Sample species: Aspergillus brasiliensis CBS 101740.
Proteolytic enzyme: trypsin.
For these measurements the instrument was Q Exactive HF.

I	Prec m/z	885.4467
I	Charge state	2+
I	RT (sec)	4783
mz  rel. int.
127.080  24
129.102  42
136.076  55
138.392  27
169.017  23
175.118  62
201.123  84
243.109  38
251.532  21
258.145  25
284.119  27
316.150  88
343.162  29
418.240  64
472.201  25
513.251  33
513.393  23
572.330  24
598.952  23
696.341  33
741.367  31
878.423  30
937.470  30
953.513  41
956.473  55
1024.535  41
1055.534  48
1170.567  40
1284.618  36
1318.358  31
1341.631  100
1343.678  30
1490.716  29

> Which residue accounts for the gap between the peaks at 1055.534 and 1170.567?
The gap is 115.033, which matches aspartate (D), residue mass 115.027.

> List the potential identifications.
{"SDLIGNDVFLYDVGSR": 0.90}

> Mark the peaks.
y12 at 1341.63; b3 at 316.15; y4 at 418.24; y1 at 175.12; y8 at 956.47; Y immonium at 136.08; y9 at 1055.53; y10 at 1170.57; y11 at 1284.62; y6 at 696.34; b14-H2O at 1490.72

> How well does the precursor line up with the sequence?
Theoretical m/z = 885.4389, thus error = +8.8 ppm.

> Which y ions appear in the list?
y1, y4, y6, y8, y9, y10, y11 and y12.